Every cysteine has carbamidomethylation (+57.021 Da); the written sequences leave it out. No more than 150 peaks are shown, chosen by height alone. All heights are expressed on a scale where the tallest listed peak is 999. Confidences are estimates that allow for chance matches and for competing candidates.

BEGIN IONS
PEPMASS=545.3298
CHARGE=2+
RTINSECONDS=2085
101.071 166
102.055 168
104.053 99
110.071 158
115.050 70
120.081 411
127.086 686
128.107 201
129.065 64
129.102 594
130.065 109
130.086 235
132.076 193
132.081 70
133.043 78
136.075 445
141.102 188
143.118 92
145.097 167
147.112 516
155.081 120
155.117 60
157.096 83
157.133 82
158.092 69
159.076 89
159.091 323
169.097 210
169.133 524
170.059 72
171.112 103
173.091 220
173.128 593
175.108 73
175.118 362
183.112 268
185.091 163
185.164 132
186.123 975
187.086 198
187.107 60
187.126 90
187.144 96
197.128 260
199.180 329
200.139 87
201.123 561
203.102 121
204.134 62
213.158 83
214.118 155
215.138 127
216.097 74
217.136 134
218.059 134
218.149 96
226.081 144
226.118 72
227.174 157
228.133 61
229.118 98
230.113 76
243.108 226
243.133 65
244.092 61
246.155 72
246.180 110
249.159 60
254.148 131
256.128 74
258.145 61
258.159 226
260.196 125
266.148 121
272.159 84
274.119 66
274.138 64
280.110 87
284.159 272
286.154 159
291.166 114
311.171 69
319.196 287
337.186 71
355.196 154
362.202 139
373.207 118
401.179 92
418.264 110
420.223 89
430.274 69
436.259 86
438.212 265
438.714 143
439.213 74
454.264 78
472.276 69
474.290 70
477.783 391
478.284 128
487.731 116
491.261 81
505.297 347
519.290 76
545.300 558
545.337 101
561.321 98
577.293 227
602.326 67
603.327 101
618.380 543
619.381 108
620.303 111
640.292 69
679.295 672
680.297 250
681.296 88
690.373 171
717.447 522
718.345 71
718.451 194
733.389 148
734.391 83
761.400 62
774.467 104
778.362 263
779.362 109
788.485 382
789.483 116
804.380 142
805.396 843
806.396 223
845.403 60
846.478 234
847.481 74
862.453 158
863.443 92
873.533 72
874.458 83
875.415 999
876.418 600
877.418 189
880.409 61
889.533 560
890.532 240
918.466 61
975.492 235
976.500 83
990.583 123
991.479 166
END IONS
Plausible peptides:
1) VTTAVLSVTAK, 0.99
Chemical formula: C48H88N12O16
Explained intensity: 27%
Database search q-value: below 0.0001
Protein: 26S proteasome non-ATPase regulatory subunit 1 (LOC116295565, A0A6P8I2Z3)
Residues: 841-851
Precursor neutral mass: 1088.645 Da
Order not shown by the fragments: none
Peaks accounted for:
mz,ion
129.102,y1-H2O
130.086,y1-NH3
147.112,y1
173.128,a2
183.112,b2-H2O
200.139,y2-H2O
201.123,b2
218.149,y2
254.148,int. TAV-H2O
256.128,int. TTA-H2O
272.159,int. TAV
274.138,int. TTA
284.159,b3-H2O
319.196,y3
355.196,b4-H2O
373.207,b4
418.264,y4
454.264,b5-H2O
472.276,b5
505.297,y5
618.380,y6
619.381,y6 isotope
717.447,y7
718.451,y7 isotope
788.485,y8
789.483,y8 isotope
889.533,y9
890.532,y9 isotope
990.583,y10
Likely interfering peptide: NQILEACIK [z=2] - b2 243.108, y2 260.196, y3 420.223, y4 491.261, y5 620.303, y6 733.389, y7 846.478

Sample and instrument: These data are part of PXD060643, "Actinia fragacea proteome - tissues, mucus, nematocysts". organism=Actinia fragacea. Sample details: material: nematocysts; extract: SDT buffer protein extract, trypsin digest. Digest: trypsin. Acquisition was done on Q Exactive HF.